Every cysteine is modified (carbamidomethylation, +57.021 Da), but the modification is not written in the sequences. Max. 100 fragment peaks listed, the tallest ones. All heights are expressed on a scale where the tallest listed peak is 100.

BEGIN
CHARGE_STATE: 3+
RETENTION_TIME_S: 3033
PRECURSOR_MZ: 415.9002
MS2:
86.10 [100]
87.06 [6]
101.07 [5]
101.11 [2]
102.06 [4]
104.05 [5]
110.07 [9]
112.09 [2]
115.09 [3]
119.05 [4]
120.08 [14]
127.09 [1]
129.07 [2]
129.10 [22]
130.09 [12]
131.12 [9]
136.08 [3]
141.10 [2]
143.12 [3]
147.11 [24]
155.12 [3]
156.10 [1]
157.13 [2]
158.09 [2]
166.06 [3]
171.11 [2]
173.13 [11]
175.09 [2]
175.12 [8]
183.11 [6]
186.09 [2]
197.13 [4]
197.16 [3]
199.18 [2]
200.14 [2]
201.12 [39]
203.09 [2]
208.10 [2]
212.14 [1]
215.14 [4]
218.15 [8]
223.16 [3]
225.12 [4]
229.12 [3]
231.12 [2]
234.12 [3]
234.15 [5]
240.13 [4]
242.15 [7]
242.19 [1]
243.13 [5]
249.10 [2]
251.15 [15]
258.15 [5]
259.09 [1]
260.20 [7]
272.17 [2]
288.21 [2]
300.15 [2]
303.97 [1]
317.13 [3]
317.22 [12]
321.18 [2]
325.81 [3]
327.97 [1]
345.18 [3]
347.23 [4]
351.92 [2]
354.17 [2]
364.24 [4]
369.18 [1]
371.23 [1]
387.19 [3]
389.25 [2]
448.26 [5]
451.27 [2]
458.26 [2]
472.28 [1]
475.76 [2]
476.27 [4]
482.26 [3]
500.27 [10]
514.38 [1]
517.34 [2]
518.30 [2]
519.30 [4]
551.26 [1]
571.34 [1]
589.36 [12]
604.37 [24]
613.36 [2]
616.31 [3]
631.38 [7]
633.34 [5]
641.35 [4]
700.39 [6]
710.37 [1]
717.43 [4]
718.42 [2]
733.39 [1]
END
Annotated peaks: 147.11 y1 | 218.15 y2 | 317.22 y3 | 448.26 y4 | 519.30 y5 | 633.34 y6 | 258.15 b2 | 387.19 b3 | 500.27 b4 | 613.36 b5 | 129.10 y1-H2O | 130.09 y1-NH3 | 200.14 y2-H2O | 201.12 y2-NH3 | 616.31 y6-NH3 | 240.13 b2-H2O | 369.18 b3-H2O | 482.26 b4-H2O | 101.11 a1 | 472.28 a4 | 143.12 int. VA-CO | 158.09 int. NA-CO | 171.11 int. VA | 175.09 int. AM-CO | 186.09 int. NA | 203.09 int. AM | 215.14 int. EL-CO | 225.12 int. EL-H2O | 231.12 int. MV | 243.13 int. EL | 259.09 int. EE | 317.13 int. NAM | 86.10 immonium L/I | 87.06 immonium N | 102.06 immonium E | 104.05 immonium M
Ranked matches:
- KEELLNAMVAK (very high, 99%)
Modified residues: none; Monoisotopic mass: 1244.6799 Da; Precursor mass error: -0.9 ppm; Bond coverage: 9 of 10; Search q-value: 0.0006; From protein: Coronin-7 (CORO7, P57737); Organism: Homo sapiens; Observed mass: 1244.679 Da; Stretches of unproven order: K1-E2

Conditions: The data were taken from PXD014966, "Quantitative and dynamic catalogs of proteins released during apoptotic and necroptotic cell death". The sample analysed here came from Homo sapiens. The study maps proteins released by human myeloid cells undergoing TNF-induced apoptosis or necroptosis using label-free proteomics in time-course experiments. These runs are total proteomes of cells treated with vehicle, a caspase inhibitor, or TNF plus a SMAC mimetic for 1 to 7 hours. Sample details: time: 3 h; method: label-free. Protein digestion was performed with trypsin. Fragmentation type: HCD.